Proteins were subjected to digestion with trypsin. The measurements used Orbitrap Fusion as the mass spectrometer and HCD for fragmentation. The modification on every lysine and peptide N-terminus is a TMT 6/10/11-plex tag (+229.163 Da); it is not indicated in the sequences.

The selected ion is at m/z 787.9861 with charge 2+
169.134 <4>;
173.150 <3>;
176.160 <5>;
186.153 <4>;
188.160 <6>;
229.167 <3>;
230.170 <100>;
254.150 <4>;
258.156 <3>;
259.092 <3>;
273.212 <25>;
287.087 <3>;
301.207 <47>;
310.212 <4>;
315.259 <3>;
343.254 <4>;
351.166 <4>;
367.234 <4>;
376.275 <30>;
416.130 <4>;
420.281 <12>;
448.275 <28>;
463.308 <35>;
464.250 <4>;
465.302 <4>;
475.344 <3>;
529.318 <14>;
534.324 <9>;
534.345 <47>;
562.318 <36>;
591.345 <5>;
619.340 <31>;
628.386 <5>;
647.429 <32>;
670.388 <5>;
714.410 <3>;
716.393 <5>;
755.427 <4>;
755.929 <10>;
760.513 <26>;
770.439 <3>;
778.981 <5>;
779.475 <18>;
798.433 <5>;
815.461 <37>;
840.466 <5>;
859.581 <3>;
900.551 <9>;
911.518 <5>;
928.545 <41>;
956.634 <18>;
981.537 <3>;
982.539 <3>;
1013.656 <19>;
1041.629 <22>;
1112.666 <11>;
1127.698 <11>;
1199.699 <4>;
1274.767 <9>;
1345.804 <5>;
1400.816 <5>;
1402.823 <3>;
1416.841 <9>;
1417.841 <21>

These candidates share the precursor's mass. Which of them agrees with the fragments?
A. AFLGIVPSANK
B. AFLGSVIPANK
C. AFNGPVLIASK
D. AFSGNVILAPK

AFNGPVLIASK, choice C.

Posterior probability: 0.99
Marked peaks: y1 376.275; y2 463.308; y3 534.345; y4 647.429; y5 760.513; y6 859.581; y7 956.634; y8 1013.656; y9 1127.698; y10 1274.767; b1 301.207; b2 448.275; b3 562.318; b4 619.340; b5 716.393; b6 815.461; b7 928.545; b8 1041.629; b9 1112.666; b10 1199.699; b6-NH3 798.433; b7-NH3 911.518; a1 273.212; a2 420.281; a3 534.324; a4 591.345; a7 900.551; parent-H2O 2+ 778.981; parent-NH3 2+ 779.475; internal-GPV 254.150; internal-PVL 310.212; internal-GPVL 367.234; intact tag 230.170